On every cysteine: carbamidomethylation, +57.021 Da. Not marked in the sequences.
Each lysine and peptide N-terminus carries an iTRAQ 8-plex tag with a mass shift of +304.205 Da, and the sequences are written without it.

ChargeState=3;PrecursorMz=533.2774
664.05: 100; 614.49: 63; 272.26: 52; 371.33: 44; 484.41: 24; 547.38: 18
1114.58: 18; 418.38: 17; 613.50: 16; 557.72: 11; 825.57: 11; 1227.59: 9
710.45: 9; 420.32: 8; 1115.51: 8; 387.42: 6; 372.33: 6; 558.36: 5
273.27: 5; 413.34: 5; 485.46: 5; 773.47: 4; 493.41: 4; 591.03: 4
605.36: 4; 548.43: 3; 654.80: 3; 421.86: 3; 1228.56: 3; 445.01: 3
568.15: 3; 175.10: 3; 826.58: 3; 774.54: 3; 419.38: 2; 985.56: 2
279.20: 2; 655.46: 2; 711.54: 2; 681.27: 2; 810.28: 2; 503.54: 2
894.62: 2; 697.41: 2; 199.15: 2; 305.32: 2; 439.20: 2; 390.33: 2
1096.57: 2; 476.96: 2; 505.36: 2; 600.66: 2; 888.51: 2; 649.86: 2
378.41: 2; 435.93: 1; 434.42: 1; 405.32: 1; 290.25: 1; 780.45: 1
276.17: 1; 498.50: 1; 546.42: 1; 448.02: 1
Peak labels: y1 (175.10) | y2 (272.26) | y3 (371.33) | y4 (484.41) | y5 (613.50) | y6 (773.47) | y6^2 (387.42) | y7 (888.51) | y7^2 (445.01) | y9^2 (591.03) | b1 (418.38) | b2 (547.38) | b3 (710.45) | b4 (825.57) | b4^2 (413.34) | b5 (985.56) | b5^2 (493.41) | b6 (1114.58) | b6^2 (557.72) | b7 (1227.59) | b7^2 (614.49) | b8^2 (664.05) | b7-18^2 (605.36) | b8-18^2 (654.80) | y3 13C (372.33) | b1 13C (419.38) | y4 13C (485.46) | b2 13C (548.43) | b3 13C (711.54) | y6 13C (774.54) | b4 13C (826.58) | b6 13C (1115.51) | b7 13C (1228.56)
Shortlist:
- IEYDCELVPR	near certain
Modifications: only the fixed ones; Elemental formula: C63[13C]7H112N17[15N]O22S; Theoretical neutral mass: 1596.8124 Da; Explained intensity: 87%; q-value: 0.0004

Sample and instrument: The origin of the sample is Rattus rattus. Experimental condition: material: INS-1E insulinoma cells; strain: INS-1E. The peptides result from digestion with trypsin. Data were collected with CID fragmentation on LTQ Orbitrap Velos. Fragment tolerance: 0.5 m/z.